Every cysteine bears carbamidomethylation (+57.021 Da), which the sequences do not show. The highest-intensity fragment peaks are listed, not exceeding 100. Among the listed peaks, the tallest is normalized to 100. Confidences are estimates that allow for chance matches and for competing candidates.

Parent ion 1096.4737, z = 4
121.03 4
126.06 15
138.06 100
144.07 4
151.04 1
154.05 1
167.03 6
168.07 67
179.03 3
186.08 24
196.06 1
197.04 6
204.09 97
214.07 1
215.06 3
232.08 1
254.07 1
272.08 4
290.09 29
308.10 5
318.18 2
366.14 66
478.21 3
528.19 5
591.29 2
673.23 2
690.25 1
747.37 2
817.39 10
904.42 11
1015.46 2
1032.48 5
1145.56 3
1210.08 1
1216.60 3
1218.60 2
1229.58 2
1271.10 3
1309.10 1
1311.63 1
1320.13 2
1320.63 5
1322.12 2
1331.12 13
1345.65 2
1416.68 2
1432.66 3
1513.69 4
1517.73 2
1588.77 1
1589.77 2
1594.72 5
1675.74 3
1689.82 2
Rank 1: SLGEVNFTATAEALQSPELCGNK carrying about 1947 Da of N-glycan of unsettled composition (probable, 90%)
Labelled peaks: 138.06 (ox HexNAc fragment), 144.07 (ox HexNAc fragment), 168.07 (ox HexNAc-2H2O), 186.08 (ox HexNAc-H2O), 204.09 (ox HexNAc), 318.18 (y3+), 366.14 (ox HexHexNAc), 478.21 (y4+), 528.19 (ox Hex2HexNAc), 591.29 (y5+), 747.37 (b7+), 817.39 (y7+), 904.42 (y8+), 1015.46 (y9-NH3+), 1032.48 (y9+), 1145.56 (y10+), 1216.60 (y11+), 1218.60 (Y0++), 1320.13 (Y1++), 1320.63 (Y1++ iso1), 1345.65 (y12+), 1416.68 (y13+), 1517.73 (y14+), 1588.77 (y15+), 1589.77 (y15+ iso1), 1689.82 (y16+)

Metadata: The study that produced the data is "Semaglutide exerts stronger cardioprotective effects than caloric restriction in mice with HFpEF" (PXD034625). Species of origin: Mus musculus. Recorded for this sample: material: blood plasma. Digested with trypsin. Precursor fragmentation: HCD.